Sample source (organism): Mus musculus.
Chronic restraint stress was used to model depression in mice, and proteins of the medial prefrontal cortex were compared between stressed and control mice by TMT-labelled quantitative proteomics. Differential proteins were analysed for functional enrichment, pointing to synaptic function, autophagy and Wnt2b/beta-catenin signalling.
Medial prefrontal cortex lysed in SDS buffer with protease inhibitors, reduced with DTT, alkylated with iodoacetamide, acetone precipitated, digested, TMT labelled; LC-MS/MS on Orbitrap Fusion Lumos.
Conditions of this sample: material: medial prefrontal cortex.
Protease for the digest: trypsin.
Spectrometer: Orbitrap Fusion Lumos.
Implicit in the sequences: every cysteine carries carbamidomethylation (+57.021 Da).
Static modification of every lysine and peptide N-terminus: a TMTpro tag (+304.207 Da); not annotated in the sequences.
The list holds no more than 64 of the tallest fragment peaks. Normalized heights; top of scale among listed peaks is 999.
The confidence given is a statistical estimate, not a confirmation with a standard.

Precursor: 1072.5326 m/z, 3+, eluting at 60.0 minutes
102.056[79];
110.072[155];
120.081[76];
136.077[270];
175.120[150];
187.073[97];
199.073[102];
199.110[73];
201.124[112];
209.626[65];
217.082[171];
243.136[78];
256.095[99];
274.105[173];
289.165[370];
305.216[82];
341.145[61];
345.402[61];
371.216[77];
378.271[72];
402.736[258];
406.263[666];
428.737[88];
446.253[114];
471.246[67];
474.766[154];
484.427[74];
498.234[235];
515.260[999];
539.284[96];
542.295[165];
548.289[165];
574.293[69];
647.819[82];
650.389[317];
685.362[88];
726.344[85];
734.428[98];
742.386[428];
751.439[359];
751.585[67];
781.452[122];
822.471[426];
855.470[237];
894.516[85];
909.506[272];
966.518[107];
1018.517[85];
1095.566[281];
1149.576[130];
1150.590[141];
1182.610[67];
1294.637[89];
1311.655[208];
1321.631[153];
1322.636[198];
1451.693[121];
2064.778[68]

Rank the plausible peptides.
TPFTASGESEILDLEGDMYLGGLPENR (near certain)

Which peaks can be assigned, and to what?
y1 175.12
y2 289.17
y4 515.26
y6 685.36
y7 742.39
y8 855.47
y9 1018.52
y10 1149.58
y12 1321.63
b1 406.26
b3 650.39
b4 751.44
b5 822.47
b6 909.51
b7 966.52
b8 1095.57
b9 1182.61
b10 1311.66
y4-NH3 498.23
a1 378.27
internal-GE 187.07
internal-ES-H2O 199.07
internal-ES 217.08
internal-EI 243.14
internal-SGE-H2O 256.10
internal-SGE 274.11
internal-PEN 341.15
internal-EILD 471.25
immonium E 102.06
immonium F 120.08
immonium Y 136.08
tag ion 305.22
y12 M+1 1322.64

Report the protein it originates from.
Neurexin-3 (Nrxn3, Q6P9K9), residues 563 to 589 (not unique: other genes encoding it, 1).